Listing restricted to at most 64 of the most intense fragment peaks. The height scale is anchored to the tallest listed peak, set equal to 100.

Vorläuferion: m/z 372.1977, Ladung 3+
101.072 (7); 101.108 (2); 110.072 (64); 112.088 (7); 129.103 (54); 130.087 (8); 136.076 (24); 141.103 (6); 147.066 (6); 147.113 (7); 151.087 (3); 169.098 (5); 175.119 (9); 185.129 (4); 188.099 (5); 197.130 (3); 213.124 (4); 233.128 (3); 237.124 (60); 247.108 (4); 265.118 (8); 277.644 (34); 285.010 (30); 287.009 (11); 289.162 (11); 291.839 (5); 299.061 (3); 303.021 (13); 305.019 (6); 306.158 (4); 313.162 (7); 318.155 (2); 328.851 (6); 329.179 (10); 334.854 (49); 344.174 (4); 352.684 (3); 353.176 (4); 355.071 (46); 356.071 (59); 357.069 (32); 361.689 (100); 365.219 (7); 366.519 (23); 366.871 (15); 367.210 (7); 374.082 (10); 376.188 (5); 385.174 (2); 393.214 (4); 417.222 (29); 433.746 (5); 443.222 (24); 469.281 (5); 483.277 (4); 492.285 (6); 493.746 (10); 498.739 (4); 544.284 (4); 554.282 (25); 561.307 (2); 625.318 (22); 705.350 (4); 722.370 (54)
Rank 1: KTYPAHQNR
Chance of being right: 0.99
Elemental formula: C48H75N17O14; Theoretical neutral mass: 1113.5679 Da; From protein: WD repeat and FYVE domain-containing protein 1 (WDFY1, Q8IWB7); Location: 108-116; Residues the ladder does not order: none
Identified fragments:
- y1+ +R, 175.119
- y2+ +N, 289.162
- y3+ +Q, 417.222
- y4+ +H, 554.282
- y4++, 277.644
- y5+ +A, 625.318
- y5++, 313.162
- y6+ +P, 722.370
- y6++, 361.689
- y7++ +Y, 443.222
- y8++ +T, 493.746
- b3+ +KTY, 393.214
- b5+ +PA, 561.307
- y6-NH3+, 705.350
- y6-NH3++, 353.176
- b2-NH3+, 213.124
- b3-NH3+, 376.188
- b4-NH3++, 237.124
- b5-NH3+, 544.284
- a1+, 101.108
- a3+, 365.219
- prec-NH3+++, 366.519
- int. PA-CO, 141.103
- int. PA, 169.098
- int. TY-H2O, 247.108
- int. TY, 265.118
- int. PAH, 306.158
- Q immonium, 101.072
- H immonium, 110.072
- R-NH3 immonium, 112.088
- Y immonium, 136.076

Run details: Source organism: Homo sapiens. Conditions of this sample: material: cells; extract: HLA class I bound peptides (immunoprecipitation); method: Q Exactive. How were the ions fragmented? By HCD.